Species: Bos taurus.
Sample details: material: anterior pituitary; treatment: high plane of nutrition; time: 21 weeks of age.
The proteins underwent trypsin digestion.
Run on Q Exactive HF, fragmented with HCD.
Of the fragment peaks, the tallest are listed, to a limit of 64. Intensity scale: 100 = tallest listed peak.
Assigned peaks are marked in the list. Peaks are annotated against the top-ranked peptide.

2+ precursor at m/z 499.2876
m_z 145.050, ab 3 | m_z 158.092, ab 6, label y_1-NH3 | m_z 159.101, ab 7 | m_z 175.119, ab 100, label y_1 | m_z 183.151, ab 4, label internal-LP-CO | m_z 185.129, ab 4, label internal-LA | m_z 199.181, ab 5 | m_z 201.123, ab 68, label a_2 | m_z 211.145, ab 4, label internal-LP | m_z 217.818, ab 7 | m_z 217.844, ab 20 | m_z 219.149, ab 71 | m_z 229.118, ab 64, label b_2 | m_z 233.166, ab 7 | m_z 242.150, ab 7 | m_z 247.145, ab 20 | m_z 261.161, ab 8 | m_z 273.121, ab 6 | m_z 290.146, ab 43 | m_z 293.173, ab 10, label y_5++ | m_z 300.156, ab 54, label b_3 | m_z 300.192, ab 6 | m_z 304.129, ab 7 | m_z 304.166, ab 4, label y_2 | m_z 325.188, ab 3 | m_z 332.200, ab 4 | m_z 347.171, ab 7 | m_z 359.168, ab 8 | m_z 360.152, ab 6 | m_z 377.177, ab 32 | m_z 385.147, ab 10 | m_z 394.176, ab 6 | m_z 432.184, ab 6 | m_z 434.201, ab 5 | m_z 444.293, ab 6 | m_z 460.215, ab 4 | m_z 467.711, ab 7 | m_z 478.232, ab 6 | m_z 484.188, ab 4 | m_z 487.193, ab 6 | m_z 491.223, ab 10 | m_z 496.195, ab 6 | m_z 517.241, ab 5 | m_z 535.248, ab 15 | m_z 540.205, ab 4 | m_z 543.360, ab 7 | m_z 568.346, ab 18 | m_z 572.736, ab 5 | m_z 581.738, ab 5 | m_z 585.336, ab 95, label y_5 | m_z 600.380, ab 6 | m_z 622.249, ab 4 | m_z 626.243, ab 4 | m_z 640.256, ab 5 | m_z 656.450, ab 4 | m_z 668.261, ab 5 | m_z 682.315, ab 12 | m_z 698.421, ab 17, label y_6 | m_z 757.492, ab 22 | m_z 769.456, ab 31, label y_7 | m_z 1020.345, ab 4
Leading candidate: DLALPLAER
Reliability: firm, 99%
Mods: none; Molecular formula: C44H76N12O14; Calculated mass: 996.5604 Da; Error: +0.3 ppm; Explained intensity: 49%; From protein: Paternally-expressed gene 3 protein (PEG3, Q6H236); Protein positions: 192-200; Organism: Bos taurus